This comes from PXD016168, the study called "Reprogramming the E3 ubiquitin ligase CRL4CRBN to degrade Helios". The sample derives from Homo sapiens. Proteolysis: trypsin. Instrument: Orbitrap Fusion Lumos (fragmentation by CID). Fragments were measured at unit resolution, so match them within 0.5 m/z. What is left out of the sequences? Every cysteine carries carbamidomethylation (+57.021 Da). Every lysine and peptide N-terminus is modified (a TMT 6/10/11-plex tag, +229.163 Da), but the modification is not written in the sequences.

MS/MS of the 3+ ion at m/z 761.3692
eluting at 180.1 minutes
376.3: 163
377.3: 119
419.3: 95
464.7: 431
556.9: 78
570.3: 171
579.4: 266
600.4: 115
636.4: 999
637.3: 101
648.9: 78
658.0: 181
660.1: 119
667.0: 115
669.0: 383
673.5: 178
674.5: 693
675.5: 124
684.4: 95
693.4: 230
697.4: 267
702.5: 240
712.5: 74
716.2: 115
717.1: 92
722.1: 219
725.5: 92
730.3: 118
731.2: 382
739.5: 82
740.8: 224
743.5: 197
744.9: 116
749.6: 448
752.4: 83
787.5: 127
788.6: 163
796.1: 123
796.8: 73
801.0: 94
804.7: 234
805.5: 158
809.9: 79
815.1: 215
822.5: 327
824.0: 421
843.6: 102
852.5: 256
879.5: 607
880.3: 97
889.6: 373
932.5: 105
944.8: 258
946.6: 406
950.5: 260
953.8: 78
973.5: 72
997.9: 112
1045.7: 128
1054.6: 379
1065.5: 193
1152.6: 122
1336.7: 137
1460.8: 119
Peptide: FSPIGGTGPSSDAGWGCMLR - 99%
Molecular formula: C96[13C]4H153N26[15N]O30S2; Calculated mass: 2281.0823 Da; Precursor mass error: +1.5 ppm; Cleavages seen: 15 of 19; Residues whose order the peaks leave open: S2-I4, P9-S10
What each peak is:
376.3: 163 "?"
377.3: 119 "?"
419.3: 95 "y3"
464.7: 431 "?"
556.9: 78 "b10-18(2+)"
570.3: 171 "?"
579.4: 266 "y4"
600.4: 115 "b11-18(2+)"
636.4: 999 "y5"
637.3: 101 "y5 isotope"
648.9: 78 "?"
658.0: 181 "b12-18(2+)"
660.1: 119 "?"
667.0: 115 "b12(2+)"
669.0: 383 "y12(2+)"
673.5: 178 "?"
674.5: 693 "b4"
675.5: 124 "b4 isotope"
684.4: 95 "?"
693.4: 230 "b13-18(2+)"
697.4: 267 "y13(2+)"
702.5: 240 "b13(2+)"
712.5: 74 "?"
716.2: 115 "?"
717.1: 92 "?"
722.1: 219 "b14-18(2+)"
725.5: 92 "?"
730.3: 118 "?"
731.2: 382 "b14(2+)"
739.5: 82 "?"
740.8: 224 "?"
743.5: 197 "?"
744.9: 116 "?"
749.6: 448 "?"
752.4: 83 "?"
787.5: 127 "?"
788.6: 163 "b6"
796.1: 123 "y16-18(2+)"
796.8: 73 "?"
801.0: 94 "?"
804.7: 234 "?"
805.5: 158 "?"
809.9: 79 "?"
815.1: 215 "b15-18(2+)"
822.5: 327 "y6"
824.0: 421 "b15(2+)"
843.6: 102 "b16-18(2+)"
852.5: 256 "b16(2+) or y17-18(2+)"
879.5: 607 "y7"
880.3: 97 "y7 isotope"
889.6: 373 "b7"
932.5: 105 "b17(2+) or y8-18"
944.8: 258 "?"
946.6: 406 "b8"
950.5: 260 "y8"
953.8: 78 "y19(2+)"
973.5: 72 "?"
997.9: 112 "b18(2+)"
1045.7: 128 "b19-18(2+)"
1054.6: 379 "b19(2+)"
1065.5: 193 "y9"
1152.6: 122 "y10"
1336.7: 137 "y12"
1460.8: 119 "b14"